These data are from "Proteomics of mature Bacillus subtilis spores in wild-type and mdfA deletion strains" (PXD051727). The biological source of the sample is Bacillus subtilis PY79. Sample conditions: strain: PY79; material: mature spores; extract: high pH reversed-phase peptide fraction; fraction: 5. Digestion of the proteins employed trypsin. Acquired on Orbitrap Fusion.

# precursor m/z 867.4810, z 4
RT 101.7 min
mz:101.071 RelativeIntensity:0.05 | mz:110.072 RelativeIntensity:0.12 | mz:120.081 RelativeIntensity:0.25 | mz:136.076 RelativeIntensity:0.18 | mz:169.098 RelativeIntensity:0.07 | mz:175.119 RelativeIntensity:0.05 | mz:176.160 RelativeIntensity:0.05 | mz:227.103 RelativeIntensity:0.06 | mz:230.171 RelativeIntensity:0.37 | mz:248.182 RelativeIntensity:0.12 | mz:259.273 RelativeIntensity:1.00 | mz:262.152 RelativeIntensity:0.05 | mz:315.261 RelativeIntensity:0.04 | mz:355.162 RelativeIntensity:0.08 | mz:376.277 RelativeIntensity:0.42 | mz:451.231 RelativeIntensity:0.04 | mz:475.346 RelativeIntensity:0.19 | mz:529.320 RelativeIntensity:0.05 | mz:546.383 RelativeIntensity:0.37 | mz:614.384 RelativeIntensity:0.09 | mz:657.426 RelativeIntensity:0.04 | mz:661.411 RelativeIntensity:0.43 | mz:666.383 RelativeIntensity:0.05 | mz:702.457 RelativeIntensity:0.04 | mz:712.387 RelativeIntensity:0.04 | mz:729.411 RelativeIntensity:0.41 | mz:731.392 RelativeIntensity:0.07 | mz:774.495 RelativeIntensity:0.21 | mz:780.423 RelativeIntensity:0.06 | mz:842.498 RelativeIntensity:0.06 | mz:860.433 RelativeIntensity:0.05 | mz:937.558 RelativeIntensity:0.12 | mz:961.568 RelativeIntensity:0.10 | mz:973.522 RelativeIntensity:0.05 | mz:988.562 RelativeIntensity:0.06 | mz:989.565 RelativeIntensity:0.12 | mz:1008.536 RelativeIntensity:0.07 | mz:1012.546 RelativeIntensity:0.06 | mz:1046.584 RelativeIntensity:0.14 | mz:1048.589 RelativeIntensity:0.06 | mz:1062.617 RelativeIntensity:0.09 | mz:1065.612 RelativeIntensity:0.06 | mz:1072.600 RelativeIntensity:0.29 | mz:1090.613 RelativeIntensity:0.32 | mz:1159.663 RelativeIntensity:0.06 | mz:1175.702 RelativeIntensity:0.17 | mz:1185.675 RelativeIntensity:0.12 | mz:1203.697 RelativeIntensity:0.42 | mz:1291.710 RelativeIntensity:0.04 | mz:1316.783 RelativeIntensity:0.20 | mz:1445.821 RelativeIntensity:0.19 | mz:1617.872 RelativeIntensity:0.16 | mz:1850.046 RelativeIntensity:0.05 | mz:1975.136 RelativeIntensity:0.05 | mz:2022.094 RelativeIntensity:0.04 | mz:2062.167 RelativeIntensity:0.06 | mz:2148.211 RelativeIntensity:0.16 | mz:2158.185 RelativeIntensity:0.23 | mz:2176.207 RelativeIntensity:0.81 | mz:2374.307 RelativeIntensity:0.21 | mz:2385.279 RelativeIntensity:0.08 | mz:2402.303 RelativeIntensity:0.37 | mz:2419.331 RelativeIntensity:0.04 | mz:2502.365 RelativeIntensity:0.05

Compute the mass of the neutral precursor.
Result 3465.895 Da; calc: (m/z − 1.00728) × 4.

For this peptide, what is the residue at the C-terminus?
Lysine, i.e. K.

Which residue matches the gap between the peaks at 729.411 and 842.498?
The gap comes to 113.087. The residue that fits is leucine or isoleucine (L/I), residue mass 113.084.

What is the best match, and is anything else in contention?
{"[TMT6plex]-IRDDLFTLLEGDK[TMT6plex]SNPEQYLDAVK[TMT6plex]": 0.99}

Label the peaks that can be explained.
101.071 immonium Q | 120.081 immonium F | 136.076 immonium Y | 227.103 internal PE | 230.171 intact tag | 315.261 a1 | 355.162 internal PEQ | 376.277 y1 | 475.346 y2 | 546.383 y3 | 614.384 b3 | 661.411 y4 | 712.387 b4-17 | 729.411 b4 | 774.495 y5 | 842.498 b5 | 937.558 y6 | 961.568 a6 | 989.565 b6 | 1048.589 y7-17 | 1062.617 a7 | 1065.612 y7 | 1072.600 b7-18 | 1090.613 b7 | 1175.702 a8 | 1203.697 b8 | 1291.710 y9 | 1316.783 b9 | 1445.821 b10 | 1617.872 b12 | 1850.046 y12 | 1975.136 b13 | 2022.094 y14 | 2062.167 b14 | 2148.211 a15 | 2158.185 b15-18 | 2176.207 b15 | 2374.307 a17 | 2385.279 b17-17 | 2402.303 b17

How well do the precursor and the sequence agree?
The calculated value is m/z 867.4814, and the resulting error is -0.4 ppm.

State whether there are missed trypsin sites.
2; cleavage was missed after R2 and K13.

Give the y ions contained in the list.
y1, y2, y3, y4, y5, y6, y7, y9, y12 and y14.